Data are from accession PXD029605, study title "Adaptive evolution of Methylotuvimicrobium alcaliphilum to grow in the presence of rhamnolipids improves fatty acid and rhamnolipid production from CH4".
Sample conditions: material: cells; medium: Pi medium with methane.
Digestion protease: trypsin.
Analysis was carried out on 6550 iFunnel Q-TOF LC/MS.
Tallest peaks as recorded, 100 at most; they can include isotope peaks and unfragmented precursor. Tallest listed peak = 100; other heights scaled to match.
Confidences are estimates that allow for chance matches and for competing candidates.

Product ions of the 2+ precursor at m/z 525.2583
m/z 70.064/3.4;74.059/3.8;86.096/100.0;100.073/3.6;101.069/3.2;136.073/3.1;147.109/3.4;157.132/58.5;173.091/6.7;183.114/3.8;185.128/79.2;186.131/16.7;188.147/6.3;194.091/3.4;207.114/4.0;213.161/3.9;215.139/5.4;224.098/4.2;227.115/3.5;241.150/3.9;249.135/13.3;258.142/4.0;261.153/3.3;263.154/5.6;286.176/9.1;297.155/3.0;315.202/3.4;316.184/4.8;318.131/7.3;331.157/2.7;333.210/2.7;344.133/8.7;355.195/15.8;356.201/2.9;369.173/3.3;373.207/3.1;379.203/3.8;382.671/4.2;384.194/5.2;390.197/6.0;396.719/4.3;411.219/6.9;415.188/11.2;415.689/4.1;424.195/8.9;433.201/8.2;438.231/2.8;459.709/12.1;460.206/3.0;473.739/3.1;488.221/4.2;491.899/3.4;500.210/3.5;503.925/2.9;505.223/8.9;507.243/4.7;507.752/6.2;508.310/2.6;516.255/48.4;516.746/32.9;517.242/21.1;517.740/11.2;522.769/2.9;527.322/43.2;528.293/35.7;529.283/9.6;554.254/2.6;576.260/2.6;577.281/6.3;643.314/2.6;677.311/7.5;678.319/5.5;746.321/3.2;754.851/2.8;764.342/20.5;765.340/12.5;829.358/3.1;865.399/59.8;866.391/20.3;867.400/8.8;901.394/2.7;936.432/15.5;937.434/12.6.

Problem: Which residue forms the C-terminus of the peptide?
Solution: Lysine (K)

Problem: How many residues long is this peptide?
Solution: It contains 10 residues.

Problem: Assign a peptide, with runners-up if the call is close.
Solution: IATSTADENK
How sure: very high, 99%

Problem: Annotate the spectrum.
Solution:
261.153	y2
390.197	y3
505.223	y4
576.260	y5
677.311	y6
764.342	y7
382.671	y7²⁺
865.399	y8
433.201	y8²⁺
936.432	y9
185.128	b2
286.176	b3
373.207	b4
746.321	y7-H2O
424.195	y8-H2O²⁺
459.709	y9-H2O²⁺
355.195	b4-H2O
157.132	a2
516.255	precursor-H2O²⁺
516.746	precursor-NH3²⁺
173.091	internal-AT
74.059	immonium T
86.096	immonium L/I
186.131	b2+i
356.201	b4-H2O+i
460.206	y9-H2O²⁺+i
678.319	y6+i
765.340	y7+i
937.434	y9+i

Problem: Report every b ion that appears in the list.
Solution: b2, b3 and b4.

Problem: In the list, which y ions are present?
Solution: y2, y3, y4, y5, y6, y7, y8 and y9.

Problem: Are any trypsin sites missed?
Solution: No missed cleavages.